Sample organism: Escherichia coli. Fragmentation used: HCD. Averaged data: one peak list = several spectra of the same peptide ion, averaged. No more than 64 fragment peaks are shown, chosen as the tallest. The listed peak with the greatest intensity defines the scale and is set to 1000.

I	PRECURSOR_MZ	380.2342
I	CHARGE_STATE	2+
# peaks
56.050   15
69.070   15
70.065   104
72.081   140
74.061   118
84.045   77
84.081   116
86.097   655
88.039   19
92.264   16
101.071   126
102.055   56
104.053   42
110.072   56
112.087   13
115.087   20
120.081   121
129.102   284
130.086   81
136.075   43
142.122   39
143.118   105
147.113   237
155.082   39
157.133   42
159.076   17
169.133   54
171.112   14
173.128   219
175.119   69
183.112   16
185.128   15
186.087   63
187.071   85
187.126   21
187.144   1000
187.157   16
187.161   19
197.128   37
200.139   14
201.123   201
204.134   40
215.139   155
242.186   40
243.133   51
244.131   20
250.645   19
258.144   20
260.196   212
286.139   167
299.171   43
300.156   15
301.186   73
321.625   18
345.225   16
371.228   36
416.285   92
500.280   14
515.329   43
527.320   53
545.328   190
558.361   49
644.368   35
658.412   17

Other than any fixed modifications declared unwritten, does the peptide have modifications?
None to report.

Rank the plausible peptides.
{"TIEGVLK": 0.99}

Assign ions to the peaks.
72.081 (immonium V); 74.061 (a1); 84.045 (immonium E-H2O); 84.081 (immonium K-NH3); 86.097 (immonium L/I); 102.055 (immonium E); 129.102 (y1-H2O); 130.086 (y1-NH3); 147.113 (y1); 159.076 (internal EG-CO); 187.071 (internal EG); 187.144 (a2); 197.128 (b2-H2O); 215.139 (b2); 242.186 (y2-H2O); 243.133 (internal IE); 260.196 (y2); 286.139 (internal EGV); 300.156 (internal IEG); 371.228 (parent-H2O^2); 416.285 (y4); 527.320 (y5-H2O); 545.328 (y5); 658.412 (y6)

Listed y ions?
y1, y2, y4, y5 and y6.

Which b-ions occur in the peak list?
b2.